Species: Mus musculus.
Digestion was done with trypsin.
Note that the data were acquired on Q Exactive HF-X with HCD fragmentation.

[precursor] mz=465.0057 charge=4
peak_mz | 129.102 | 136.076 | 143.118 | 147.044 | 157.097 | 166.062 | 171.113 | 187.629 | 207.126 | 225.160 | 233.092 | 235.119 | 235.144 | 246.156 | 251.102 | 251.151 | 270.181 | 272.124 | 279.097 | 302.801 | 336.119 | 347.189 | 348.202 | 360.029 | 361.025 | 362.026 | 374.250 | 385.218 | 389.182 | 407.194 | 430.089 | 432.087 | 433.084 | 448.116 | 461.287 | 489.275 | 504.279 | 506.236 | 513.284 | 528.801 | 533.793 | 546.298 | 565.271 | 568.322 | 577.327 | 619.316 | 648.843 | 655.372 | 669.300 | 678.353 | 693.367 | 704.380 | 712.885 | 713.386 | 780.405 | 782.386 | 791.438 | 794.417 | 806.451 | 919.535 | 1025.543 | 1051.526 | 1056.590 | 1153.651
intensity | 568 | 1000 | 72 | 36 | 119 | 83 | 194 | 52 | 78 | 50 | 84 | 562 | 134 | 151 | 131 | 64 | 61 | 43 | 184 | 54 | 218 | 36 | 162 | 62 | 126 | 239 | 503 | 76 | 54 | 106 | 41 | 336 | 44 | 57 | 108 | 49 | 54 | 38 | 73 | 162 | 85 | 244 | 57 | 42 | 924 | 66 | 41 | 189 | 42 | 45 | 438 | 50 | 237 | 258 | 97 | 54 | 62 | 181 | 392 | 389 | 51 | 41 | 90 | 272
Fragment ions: immonium Y 136.076, y10++ 577.327, y1-H2O+ 129.102, internal-PH 235.119, y3+ 374.250, y6+ 693.367, y7+ 806.451, y8+ 919.535, y10+ 1153.651, y13++ isotope 713.386, y5+ 546.298, y13++ 712.885, internal-YDG 336.119, b2+ 171.113, y12++ 655.372, internal-YD 279.097, y14++ 794.417, internal-PHL 348.202, y9++ 528.801, internal-YD-CO 251.102, internal-GV 157.097, internal-PHLI 461.287, y9+ 1056.590, y10+++ 385.218, a2+ 143.118, internal-HL 251.151, b3+ 270.181, y3++ 187.629, y4+ 489.275, internal-DGV 272.124, y10-H2O++ 568.322, y6++ 347.189
What it could be:
  LGVYDGVPHLIFGDARK [0.99]
Modifications: none; Molecular formula: C86H133N23O23; Precursor mass error: -0.4 ppm; Intensity explained: 76%; Bonds covered: 12 of 16; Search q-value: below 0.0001; Protein: MCG1035416 (mCG_1035416, A0ABJ3HKR0); Precursor neutral mass: 1855.994 Da; Order taken from the database: L1-G2, G6-V7, A15-K17